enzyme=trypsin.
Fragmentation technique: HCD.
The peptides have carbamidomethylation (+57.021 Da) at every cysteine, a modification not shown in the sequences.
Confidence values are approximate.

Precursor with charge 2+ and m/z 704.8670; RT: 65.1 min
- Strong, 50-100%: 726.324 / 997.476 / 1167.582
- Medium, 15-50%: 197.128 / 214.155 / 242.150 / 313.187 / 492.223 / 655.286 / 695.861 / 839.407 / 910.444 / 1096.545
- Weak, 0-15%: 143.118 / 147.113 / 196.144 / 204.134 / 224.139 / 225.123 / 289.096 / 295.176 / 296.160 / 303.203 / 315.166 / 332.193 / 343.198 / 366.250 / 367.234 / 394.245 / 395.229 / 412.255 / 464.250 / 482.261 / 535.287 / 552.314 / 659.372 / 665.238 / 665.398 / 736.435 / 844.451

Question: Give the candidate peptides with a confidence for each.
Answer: {"QLAVSALAYCQGK": "near certain, 99%"}

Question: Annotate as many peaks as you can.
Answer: y1 (147.113), y2 (204.134), a2 (214.155), b2-H2O (224.139), b2-NH3 (225.123), b2 (242.150), internal CQ (289.096), b3-H2O (295.176), b3-NH3 (296.160), b3 (313.187), y3-NH3 (315.166), y3 (332.193), internal SALA (343.198), b4-H2O (394.245), b4-NH3 (395.229), b4 (412.255), b5-NH3 (482.261), y4 (492.223), b6-H2O (552.314), y5 (655.286), b7-H2O (665.398), precursor-H2O²⁺ (695.861), y6 (726.324), b8-H2O (736.435), y7 (839.407), y8 (910.444), y9 (997.476), y10 (1096.545), y11 (1167.582)

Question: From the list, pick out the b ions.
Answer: b2, b3 and b4.

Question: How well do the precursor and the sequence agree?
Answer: That is an error of +1.0 ppm, since the calculated m/z is 704.8663.

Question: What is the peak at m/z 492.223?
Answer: m/z 492.223 = y4; the last 4 residues (CQGK), charge 1+.

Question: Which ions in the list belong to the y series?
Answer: y1, y2, y3, y4, y5, y6, y7, y8, y9, y10 and y11.